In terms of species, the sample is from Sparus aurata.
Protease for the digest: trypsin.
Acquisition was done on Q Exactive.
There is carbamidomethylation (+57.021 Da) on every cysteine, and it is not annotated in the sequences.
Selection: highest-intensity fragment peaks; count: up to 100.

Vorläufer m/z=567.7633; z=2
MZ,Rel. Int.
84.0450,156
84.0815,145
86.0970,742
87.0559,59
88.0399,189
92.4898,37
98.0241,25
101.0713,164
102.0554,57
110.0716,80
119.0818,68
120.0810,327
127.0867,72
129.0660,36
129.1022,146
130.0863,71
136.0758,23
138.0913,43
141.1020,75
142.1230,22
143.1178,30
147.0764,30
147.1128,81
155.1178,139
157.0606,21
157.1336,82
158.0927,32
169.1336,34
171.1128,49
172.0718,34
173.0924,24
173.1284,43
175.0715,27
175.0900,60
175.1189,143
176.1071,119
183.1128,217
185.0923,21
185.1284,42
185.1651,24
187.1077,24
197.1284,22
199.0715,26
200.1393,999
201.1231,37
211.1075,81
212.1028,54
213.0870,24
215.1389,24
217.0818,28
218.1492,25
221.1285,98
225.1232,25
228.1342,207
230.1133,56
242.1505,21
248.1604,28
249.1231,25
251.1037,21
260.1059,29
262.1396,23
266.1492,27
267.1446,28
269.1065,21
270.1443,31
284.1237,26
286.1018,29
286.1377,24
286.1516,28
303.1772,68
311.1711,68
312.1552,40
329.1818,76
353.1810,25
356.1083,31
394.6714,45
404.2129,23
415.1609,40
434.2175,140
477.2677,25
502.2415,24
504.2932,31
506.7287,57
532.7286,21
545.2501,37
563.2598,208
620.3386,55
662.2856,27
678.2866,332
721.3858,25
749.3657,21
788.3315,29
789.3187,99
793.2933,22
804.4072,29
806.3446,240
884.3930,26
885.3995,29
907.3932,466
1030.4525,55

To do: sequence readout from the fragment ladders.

The precursor is at m/z 567.7633, its charge is 2+, and its neutral mass is 1133.512 Da.

y ions in order from the C-terminus, measured from water plus a proton (19.018):
y1 175.1189: +156.1011 = R
y2 303.1772: +128.0583 = Q
y3 434.2175: +131.0403 = M
y4 563.2598: +129.0423 = E
y5 678.2866: +115.0268 = D
y6 806.3446: +128.0580 = Q
y7 907.3932: +101.0486 = T
Gap from the last y ion to MH+: 227.13 = a gap, perhaps A + R, or L/I + N, or Q + V

Reading the b ions from the N-terminus, with a proton (1.007) as the start:
b2 228.1342: +227.1269 = a gap, perhaps A + R, or L/I + N, or Q + V
b3 329.1818: +101.0476 = T

So far the sequence reads (227.1269 Da)TQDEMQR, with masses in place of the unread parts.

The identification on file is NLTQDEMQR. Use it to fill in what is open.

The gap of 227.1269 is NL, calculated 227.127.
Peptide mass: 1133.514 Da (calculated).

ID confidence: near certain
Marked peaks: 200.1393 = a2, 86.0970 = imm L/I, 907.3932 = y7, 678.2866 = y5, 806.3446 = y6, 563.2598 = y4, 228.1342 = b2, 88.0399 = imm D, 101.0713 = imm Q, 84.0450 = imm E-H2O, 175.1189 = y1, 434.2175 = y3, 789.3187 = y6-NH3, 211.1075 = b2-NH3, 329.1818 = b3, 311.1711 = b3-H2O, 303.1772 = y2, 87.0559 = a1, 102.0554 = imm E, 230.1133 = internal-TQ, 212.1028 = internal-TQ-H2O, 394.6714 = y6-H2O^2+, 312.1552 = b3-NH3, 545.2501 = y4-H2O, 158.0927 = y1-NH3, 788.3315 = y6-H2O, 260.1059 = internal-MQ, 286.1516 = y2-NH3, 215.1389 = internal-LT, 197.1284 = internal-LT-H2O